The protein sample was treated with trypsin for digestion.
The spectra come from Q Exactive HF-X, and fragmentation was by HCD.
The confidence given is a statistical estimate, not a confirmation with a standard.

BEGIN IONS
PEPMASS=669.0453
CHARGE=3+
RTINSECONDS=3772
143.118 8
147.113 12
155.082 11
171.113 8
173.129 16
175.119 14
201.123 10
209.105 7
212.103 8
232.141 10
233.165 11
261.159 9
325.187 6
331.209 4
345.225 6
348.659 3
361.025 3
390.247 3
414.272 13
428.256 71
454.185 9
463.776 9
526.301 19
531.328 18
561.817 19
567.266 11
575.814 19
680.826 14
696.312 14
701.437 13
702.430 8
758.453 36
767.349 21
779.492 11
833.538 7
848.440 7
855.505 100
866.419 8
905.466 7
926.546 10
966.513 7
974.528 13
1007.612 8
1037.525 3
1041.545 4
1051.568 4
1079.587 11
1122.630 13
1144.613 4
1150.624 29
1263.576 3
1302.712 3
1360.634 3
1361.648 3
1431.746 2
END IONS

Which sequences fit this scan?
DSDKRPPLGLAPGGLSLVGR
Probability: 0.99

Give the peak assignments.
143.118 = int. LG-CO, 155.082 = int. PG, 171.113 = int. LG, 173.129 = int. LS-CO, 175.119 = y1+, 201.123 = int. LS, 212.103 = int. PGG, 232.141 = y2+, 325.187 = int. PGGL, 331.209 = y3+, 428.256 = y9++, 463.776 = y10++, 531.328 = y5+, 575.814 = b11++, 701.437 = y7+, 702.430 = y15++, 758.453 = y8+, 855.505 = y9+, 926.546 = y10+, 966.513 = b9+, 1079.587 = b10+, 1122.630 = a11+, 1150.624 = b11+

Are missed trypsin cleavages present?
Missed cleavages: 1; C-terminal to K4.

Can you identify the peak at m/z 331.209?
At m/z 331.209 the ion is y3+, which denotes the last 3 residues (VGR), charge 1+.